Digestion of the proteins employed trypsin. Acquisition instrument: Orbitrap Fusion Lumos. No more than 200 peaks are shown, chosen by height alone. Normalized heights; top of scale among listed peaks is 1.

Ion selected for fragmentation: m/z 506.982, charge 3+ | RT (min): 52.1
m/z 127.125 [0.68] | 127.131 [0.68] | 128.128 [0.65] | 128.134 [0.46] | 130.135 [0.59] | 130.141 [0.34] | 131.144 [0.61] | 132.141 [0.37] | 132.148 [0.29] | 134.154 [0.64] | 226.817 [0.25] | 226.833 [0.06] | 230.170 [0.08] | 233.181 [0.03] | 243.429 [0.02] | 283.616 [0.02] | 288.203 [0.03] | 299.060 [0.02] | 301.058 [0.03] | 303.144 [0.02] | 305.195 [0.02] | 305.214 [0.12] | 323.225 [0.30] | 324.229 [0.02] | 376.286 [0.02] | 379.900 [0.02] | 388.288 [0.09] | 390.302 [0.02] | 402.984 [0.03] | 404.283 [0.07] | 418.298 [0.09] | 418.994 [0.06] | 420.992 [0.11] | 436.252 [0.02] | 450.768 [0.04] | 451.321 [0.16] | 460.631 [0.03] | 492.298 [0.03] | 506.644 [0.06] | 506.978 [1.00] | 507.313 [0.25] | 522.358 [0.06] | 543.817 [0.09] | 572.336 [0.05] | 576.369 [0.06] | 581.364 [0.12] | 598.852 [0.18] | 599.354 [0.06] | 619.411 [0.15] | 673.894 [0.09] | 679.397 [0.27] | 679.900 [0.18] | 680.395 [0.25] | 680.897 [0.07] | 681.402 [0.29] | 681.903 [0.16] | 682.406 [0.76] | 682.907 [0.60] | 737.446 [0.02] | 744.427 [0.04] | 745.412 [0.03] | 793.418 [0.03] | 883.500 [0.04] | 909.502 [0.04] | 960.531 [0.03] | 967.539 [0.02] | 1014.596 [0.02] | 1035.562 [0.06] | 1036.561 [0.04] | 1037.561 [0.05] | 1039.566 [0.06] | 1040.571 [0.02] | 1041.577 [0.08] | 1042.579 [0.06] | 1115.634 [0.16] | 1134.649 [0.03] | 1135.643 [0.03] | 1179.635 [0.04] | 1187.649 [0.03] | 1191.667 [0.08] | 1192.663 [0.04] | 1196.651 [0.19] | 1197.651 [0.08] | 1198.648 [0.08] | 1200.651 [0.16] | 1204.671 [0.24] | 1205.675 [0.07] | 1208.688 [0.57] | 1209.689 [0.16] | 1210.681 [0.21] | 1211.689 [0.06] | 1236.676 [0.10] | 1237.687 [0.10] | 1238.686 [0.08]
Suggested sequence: [+304.2071]-LYYRPAK[+304.2071]
How sure: very likely, 90%
Formula: C60[13C]14H117N13[15N]4O16 | Calculated mass: 1517.9215 Da | Matched intensity: 49% | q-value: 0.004 | Observed mass: 1517.924 Da
Marked peaks: tag reporter = 127.125, tag reporter = 127.131, tag reporter = 128.128, tag reporter = 128.134, tag reporter = 130.135, tag reporter = 130.141, tag reporter = 131.144, tag reporter = 132.141, tag reporter = 132.148, tag reporter = 134.154, intact tag = 305.214, a1 = 390.302, b1 = 418.298, b4++ = 450.768, y1 = 451.321, prec+++ = 506.978, prec+++ iso1 = 507.313, y2 = 522.358, b2 = 581.364, y3 = 619.411, b3 = 744.427, b4-NH3 = 883.500